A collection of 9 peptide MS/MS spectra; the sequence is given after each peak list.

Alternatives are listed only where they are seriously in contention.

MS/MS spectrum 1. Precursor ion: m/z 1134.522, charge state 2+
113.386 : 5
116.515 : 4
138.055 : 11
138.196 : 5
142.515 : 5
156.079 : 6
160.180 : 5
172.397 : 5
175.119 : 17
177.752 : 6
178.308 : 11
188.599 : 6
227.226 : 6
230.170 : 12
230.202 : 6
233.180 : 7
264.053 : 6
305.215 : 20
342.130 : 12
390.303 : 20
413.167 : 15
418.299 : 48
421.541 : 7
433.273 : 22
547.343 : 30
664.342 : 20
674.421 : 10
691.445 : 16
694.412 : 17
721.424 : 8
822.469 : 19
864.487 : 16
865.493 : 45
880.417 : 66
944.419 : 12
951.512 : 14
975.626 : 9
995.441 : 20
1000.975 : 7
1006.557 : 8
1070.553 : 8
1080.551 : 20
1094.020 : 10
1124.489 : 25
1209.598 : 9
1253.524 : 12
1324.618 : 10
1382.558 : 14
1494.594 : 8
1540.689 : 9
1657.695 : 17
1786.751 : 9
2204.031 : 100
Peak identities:
- y1, 175.119
- y8, 944.419
- b1, 418.299
- b2, 547.343
- b3, 694.412
- b4, 822.469
- b5, 951.512
- b6, 1080.551
- b7, 1209.598
- b8, 1324.618
- b10, 1540.689
- y6-CH4SO, 664.342
- y8-CH4SO, 880.417
- y9-CH4SO, 995.441
- y10-CH4SO, 1124.489
- y11-CH4SO, 1253.524
- y14-CH4SO, 1657.695
- y15-CH4SO, 1786.751
- a1, 390.303
- intact tag, 305.215
Best match: (tmtpro)-LEFQEEEDSESGVYM(ox)R (0.99)
Theoretical neutral mass: 2267.0224 Da
Backbone bonds with an ion: 10 of 15
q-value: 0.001
Protein match: 5'-AMP-activated protein kinase subunit gamma-2 (Prkag2, Q91WG5)
Protein positions: 245-260
Residues whose order the peaks leave open: S9-E10, S11-M15

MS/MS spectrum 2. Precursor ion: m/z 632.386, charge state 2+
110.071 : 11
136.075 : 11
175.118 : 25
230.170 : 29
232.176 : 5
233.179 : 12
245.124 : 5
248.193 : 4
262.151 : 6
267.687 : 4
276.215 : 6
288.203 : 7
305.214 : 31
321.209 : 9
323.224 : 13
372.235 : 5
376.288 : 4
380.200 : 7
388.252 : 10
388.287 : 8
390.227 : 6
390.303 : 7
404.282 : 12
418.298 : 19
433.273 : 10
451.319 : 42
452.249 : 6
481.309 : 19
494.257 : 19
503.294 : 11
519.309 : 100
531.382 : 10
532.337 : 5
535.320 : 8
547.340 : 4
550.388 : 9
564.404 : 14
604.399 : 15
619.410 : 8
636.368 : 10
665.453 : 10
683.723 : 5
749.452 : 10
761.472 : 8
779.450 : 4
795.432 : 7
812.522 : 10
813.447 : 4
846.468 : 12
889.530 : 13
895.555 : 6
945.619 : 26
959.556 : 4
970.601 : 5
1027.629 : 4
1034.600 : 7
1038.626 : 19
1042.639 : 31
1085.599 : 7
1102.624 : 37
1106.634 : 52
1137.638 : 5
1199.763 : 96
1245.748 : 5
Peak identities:
- y1, 175.118
- y2, 262.151
- y4, 503.294
- y7, 846.468
- b1, 418.298
- b2, 531.382
- b4, 761.472
- b5, 889.530
- y2-NH3, 245.124
- a1, 390.303
- intact tag, 305.214
Best match: (tmtpro)-LLTEQLSR (0.90)
Theoretical neutral mass: 1262.7519 Da
Backbone bonds with an ion: 6 of 7
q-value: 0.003
Protein match: Pericentrin (Pcnt, P48725)
Protein positions: 2407-2414
Residues whose order the peaks leave open: T3-E4

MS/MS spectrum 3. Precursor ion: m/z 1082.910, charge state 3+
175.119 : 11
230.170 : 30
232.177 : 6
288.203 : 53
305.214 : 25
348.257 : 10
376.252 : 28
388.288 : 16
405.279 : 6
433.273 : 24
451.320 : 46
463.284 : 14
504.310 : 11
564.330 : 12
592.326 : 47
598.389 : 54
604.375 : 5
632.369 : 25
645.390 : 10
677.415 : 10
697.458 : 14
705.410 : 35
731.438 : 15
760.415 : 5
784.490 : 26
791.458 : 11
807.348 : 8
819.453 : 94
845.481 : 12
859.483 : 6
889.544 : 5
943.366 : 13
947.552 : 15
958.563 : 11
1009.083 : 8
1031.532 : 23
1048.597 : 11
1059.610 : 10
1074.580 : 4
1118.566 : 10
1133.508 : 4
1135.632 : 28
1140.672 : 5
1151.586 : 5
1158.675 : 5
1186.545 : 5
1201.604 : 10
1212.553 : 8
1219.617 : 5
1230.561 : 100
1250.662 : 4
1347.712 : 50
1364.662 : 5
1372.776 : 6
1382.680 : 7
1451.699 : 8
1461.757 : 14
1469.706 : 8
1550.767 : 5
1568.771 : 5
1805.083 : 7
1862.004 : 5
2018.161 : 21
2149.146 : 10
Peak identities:
- y1, 175.119
- y2, 288.203
- y7, 807.348
- y11, 1133.508
- y12, 1230.561
- b1, 433.273
- b2, 504.310
- b3, 632.369
- b4, 731.438
- b5, 845.481
- b6, 958.563
- b7, 1059.610
- b8, 1158.675
- b10, 1372.776
- b11, 1805.083
- b13²⁺, 1009.083
- y12-H2O, 1212.553
- b8-H2O, 1140.672
- b14-H2O²⁺, 1048.597
- a1, 405.279
- a3, 604.375
- DK[+304.2071]P internal, 645.390
- DK[+304.2071]PD internal, 760.415
- intact tag, 305.214
Best match: [+304.2071]-QAQVNLTVVDK[+304.2071]PDPPAGTPC[+45.9877]ASDIR (0.90)
Protein match: Myosin light chain kinase, smooth muscle (Mylk, Q6PDN3)
Protein positions: 1342-1366

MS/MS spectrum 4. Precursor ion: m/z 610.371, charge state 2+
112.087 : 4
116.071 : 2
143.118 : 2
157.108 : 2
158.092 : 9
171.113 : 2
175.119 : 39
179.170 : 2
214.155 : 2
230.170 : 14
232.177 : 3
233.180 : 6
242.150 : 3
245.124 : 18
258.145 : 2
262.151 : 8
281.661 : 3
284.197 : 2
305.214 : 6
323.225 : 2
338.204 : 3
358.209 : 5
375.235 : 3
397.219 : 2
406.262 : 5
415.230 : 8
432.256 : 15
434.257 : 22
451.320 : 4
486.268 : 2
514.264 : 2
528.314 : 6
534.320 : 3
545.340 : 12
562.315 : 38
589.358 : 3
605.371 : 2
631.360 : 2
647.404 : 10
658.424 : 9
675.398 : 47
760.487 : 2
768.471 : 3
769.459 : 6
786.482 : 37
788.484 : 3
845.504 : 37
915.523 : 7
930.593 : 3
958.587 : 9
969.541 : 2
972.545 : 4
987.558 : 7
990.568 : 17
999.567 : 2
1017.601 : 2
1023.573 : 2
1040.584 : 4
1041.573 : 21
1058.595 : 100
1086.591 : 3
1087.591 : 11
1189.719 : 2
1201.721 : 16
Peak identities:
- y1, 175.119
- y2, 262.151
- y3, 375.235
- y4, 432.256
- y5, 545.340
- y6, 658.424
- y7, 786.482
- b1, 434.257
- b2, 562.315
- b3, 675.398
- b4, 788.484
- b5, 845.504
- b6, 958.587
- y1-H2O, 157.108
- y1-NH3, 158.092
- y2-NH3, 245.124
- y3-NH3, 358.209
- y4-NH3, 415.230
- y5-NH3, 528.314
- y7-H2O, 768.471
- y7-NH3, 769.459
- a1, 406.262
- a2, 534.320
- a3, 647.404
- a4, 760.487
- a6, 930.593
- IG-CO internal, 143.118
- IG internal, 171.113
- QI-CO internal, 214.155
- QI internal, 242.150
- GLS internal, 258.145
- IIG internal, 284.197
- immonium R-NH3, 112.087
- intact tag, 305.214
Best match: (tmtpro)-EQIIGLSR (0.99)
Theoretical neutral mass: 1218.7257 Da
Backbone bonds with an ion: 7 of 7
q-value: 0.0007
Protein match: Dystroglycan 1 (Dag1, Q62165)
Protein positions: 670-677
Residues whose order the peaks leave open: none

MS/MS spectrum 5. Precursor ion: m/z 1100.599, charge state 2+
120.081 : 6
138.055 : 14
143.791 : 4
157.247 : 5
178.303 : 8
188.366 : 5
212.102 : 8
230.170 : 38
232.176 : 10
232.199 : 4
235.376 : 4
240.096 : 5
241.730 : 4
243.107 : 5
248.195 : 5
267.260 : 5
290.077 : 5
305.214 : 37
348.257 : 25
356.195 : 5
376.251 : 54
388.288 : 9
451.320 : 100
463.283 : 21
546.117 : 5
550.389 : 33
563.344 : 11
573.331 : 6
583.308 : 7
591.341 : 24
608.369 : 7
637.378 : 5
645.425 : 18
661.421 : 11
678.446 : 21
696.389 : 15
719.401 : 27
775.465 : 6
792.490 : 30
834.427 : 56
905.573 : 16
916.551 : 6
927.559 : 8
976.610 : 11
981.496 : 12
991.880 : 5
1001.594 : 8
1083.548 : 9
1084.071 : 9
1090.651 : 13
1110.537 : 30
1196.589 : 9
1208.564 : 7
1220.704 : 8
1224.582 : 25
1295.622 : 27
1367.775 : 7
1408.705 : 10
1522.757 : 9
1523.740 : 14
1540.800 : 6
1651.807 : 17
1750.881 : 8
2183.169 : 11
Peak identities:
- y1, 451.320
- y2, 550.389
- y3, 678.446
- y4, 792.490
- y5, 905.573
- y6, 976.610
- y7, 1090.651
- b1, 376.251
- b2, 463.283
- b3, 591.341
- b4, 719.401
- b5, 834.427
- b6, 981.496
- b7, 1110.537
- b8, 1224.582
- b9, 1295.622
- b10, 1408.705
- b11, 1522.757
- y3-NH3, 661.421
- y4-NH3, 775.465
- b3-H2O, 573.331
- a1, 348.257
- a3, 563.344
- a8, 1196.589
- NQ internal, 243.107
- LNQ internal, 356.195
- immonium F, 120.081
- intact tag, 305.214
Best match: (tmtpro)-ASQQDFENALNQVK(tmtpro) (0.99)
Theoretical neutral mass: 2199.1781 Da
Backbone bonds with an ion: 13 of 13
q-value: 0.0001
Protein match: Enoyl-CoA delta isomerase 2 (Eci2, Q9WUR2)
Protein positions: 36-49
Residues whose order the peaks leave open: none

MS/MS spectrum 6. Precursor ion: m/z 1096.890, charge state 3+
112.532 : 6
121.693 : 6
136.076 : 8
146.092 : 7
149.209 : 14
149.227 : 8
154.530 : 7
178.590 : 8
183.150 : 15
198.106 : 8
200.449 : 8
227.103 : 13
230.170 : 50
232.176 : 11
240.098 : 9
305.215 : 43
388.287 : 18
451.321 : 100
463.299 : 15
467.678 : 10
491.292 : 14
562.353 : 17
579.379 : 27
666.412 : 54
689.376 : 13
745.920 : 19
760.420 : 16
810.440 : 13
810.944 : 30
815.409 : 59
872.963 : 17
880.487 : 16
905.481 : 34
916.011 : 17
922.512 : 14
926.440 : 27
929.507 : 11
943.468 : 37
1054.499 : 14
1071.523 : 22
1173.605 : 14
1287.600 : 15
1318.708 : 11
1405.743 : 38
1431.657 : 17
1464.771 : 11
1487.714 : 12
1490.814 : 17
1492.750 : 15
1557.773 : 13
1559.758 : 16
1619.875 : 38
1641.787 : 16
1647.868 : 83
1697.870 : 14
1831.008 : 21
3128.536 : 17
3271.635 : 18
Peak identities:
- y1, 451.321
- y2, 579.379
- y3, 666.412
- y4, 815.409
- y5, 943.468
- y6, 1071.523
- y8, 1287.600
- y10, 1431.657
- y12, 1641.787
- b1, 491.292
- b5, 922.512
- b9, 1318.708
- b10, 1405.743
- b12, 1647.868
- b13²⁺, 872.963
- b14²⁺, 929.507
- b19²⁺, 1173.605
- y2-NH3, 562.353
- y5-NH3, 926.440
- y6-NH3, 1054.499
- b5-NH3, 905.481
- a1, 463.299
- a12, 1619.875
- PE internal, 227.103
- intact tag, 305.215
Best match: [+304.2071]-WSSTRPEVASIEPLGSSEQQC[+45.9877]SQK[+304.2071] (0.90)
Protein match: Nuclear pore membrane glycoprotein 210 (Nup210, Q9QY81)
Protein positions: 56-79

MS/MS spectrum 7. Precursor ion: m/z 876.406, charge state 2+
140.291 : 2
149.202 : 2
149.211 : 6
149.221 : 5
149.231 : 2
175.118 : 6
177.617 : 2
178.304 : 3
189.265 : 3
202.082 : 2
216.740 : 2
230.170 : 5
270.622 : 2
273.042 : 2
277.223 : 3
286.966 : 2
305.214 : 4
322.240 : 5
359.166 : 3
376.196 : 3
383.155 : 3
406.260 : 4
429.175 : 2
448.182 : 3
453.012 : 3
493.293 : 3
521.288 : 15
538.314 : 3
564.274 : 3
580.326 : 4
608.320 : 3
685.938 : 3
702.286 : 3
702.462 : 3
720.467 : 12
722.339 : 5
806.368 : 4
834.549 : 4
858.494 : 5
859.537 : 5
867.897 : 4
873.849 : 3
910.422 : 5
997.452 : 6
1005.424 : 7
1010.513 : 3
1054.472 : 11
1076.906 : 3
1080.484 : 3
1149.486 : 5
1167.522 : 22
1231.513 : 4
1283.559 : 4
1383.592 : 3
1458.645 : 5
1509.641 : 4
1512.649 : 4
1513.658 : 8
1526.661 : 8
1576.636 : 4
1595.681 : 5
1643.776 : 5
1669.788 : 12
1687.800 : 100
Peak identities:
- y1, 175.118
- y3, 376.196
- y5, 564.274
- y7, 722.339
- y9, 910.422
- y10, 997.452
- y12, 1231.513
- b1, 406.260
- b2, 521.288
- b3, 608.320
- y3-NH3, 359.166
- y8-NH3, 806.368
- y11-CH4SO, 1080.484
- y12-CH4SO, 1167.522
- a2, 493.293
- a3, 580.326
- precursor-NH3²⁺, 867.897
- intact tag, 305.214
Best match: (tmtpro)-TDSM(ox)SSTASSTSNR (0.99)
Theoretical neutral mass: 1750.7964 Da
Backbone bonds with an ion: 9 of 13
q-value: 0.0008
Protein match: Phosphoinositide 3-kinase adapter protein 1 (Pik3ap1, Q9EQ32)
Protein positions: 716-729
Residues whose order the peaks leave open: S6-T7, A8-S9, S10-T11, S12-N13

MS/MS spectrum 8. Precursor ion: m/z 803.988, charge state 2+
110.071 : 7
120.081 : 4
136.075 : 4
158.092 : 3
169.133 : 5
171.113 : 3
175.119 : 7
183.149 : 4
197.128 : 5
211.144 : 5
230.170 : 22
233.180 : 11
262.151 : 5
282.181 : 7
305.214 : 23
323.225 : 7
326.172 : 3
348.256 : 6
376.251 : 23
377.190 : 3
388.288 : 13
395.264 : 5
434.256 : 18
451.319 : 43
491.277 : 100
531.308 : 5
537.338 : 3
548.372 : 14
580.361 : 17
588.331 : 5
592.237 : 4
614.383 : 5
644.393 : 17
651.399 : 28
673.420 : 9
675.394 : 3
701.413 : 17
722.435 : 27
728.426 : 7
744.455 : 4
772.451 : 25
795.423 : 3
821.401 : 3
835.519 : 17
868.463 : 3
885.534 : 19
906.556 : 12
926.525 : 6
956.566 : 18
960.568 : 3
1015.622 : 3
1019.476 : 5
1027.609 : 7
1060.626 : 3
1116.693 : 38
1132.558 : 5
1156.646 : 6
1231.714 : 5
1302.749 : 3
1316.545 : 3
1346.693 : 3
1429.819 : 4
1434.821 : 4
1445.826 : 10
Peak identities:
- y1, 451.319
- y2, 580.361
- y3, 651.399
- y4, 722.435
- y5, 835.519
- y6, 906.556
- y8, 1116.693
- y9, 1231.714
- b1, 376.251
- b2, 491.277
- b3, 588.331
- b4, 701.413
- b5, 772.451
- b6, 885.534
- b7, 956.566
- b8, 1027.609
- b9, 1156.646
- a1, 348.256
- a4, 673.420
- a5, 744.455
- PL-CO internal, 183.149
- PL internal, 211.144
- PLA internal, 282.181
- DPL internal, 326.172
- PLAL internal, 395.264
- PLALAA internal, 537.338
- intact tag, 305.214
Best match: (tmtpro)-ADPLALAAEK(tmtpro) (0.99)
Theoretical neutral mass: 1605.9587 Da
Backbone bonds with an ion: 9 of 9
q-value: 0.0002
Protein match: Mitochondrial 10-formyltetrahydrofolate dehydrogenase (Aldh1l2, Q8K009)
Protein positions: 61-70
Residues whose order the peaks leave open: none

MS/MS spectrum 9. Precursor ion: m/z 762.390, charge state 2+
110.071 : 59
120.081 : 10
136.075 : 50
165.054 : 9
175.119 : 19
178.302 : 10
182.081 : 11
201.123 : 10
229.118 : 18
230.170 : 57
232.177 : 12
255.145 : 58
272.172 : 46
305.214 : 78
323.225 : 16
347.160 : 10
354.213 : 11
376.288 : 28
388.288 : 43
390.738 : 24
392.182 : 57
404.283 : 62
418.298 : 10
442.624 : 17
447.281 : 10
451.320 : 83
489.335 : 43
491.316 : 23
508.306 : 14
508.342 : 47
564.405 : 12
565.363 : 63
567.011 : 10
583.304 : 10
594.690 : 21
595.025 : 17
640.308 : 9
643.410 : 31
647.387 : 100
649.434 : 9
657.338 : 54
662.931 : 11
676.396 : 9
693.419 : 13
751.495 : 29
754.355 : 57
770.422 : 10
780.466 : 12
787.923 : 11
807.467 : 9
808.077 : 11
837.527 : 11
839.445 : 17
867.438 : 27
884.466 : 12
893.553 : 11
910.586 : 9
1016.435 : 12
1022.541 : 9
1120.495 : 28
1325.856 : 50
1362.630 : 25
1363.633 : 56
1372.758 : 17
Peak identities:
- y1, 451.320
- y2, 508.342
- y3, 657.338
- y4, 770.422
- y5, 884.466
- y7, 1120.495
- b1, 404.283
- b2, 491.316
- b3, 640.308
- b4, 754.355
- b5, 867.438
- b6, 1016.435
- a1, 376.288
- a5, 839.445
- intact tag, 305.214
Best match: [+304.2071]-VSC[+45.9877]NIC[+45.9877]GK[+304.2071] (0.90)
Protein match: Vascular endothelial zinc finger 1 (Vezf1, Q9Z162)
Protein positions: 287-294

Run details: Source species: Mus musculus. Protease for the digest: trypsin. MS instrument: Orbitrap Fusion Lumos.